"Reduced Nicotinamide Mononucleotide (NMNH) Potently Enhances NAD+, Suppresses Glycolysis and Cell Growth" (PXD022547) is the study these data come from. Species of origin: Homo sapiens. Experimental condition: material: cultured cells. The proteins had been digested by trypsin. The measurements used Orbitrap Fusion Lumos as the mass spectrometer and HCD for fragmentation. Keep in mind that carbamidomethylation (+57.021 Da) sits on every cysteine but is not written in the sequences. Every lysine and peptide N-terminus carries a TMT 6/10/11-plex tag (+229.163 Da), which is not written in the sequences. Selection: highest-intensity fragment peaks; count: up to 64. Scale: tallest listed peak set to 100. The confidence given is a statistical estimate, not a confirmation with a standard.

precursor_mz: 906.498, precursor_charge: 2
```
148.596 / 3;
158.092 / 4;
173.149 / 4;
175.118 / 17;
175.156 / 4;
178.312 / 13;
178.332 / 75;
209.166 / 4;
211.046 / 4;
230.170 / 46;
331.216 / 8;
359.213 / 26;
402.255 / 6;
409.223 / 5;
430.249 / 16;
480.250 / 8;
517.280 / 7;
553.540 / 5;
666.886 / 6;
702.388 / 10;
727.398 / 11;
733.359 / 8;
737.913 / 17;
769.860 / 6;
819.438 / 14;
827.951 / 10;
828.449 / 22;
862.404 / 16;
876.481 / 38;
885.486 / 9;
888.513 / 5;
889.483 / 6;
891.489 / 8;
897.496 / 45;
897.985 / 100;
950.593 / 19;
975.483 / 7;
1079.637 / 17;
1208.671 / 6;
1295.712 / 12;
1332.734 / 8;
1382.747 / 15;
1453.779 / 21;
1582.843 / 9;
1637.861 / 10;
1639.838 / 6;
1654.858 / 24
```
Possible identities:
#1 EASSEELKAAYR (prob. 99%)
PTMs: only the fixed ones | Elemental formula: C73[13C]8H132N18[15N]2O26 | Calculated monoisotopic mass: 1810.9831 Da | Cleavages seen: 11 of 11
Peaks accounted for: 175.118 = y1 | 409.223 = y3 | 480.250 = y4 | 950.593 = y6 | 1079.637 = y7 | 1208.671 = y8 | 1295.712 = y9 | 1382.747 = y10 | 1453.779 = y11 | 727.398 = y11++ | 359.213 = b1 | 430.249 = b2 | 517.280 = b3 | 733.359 = b5 | 862.404 = b6 | 975.483 = b7 | 1332.734 = b8 | 666.886 = b8++ | 702.388 = b9++ | 737.913 = b10++ | 1637.861 = b11 | 819.438 = b11++ | 158.092 = y1-NH3 | 331.216 = a1 | 402.255 = a2 | 897.496 = precursor-H2O++ | 897.985 = precursor-NH3++ | 230.170 = tag ion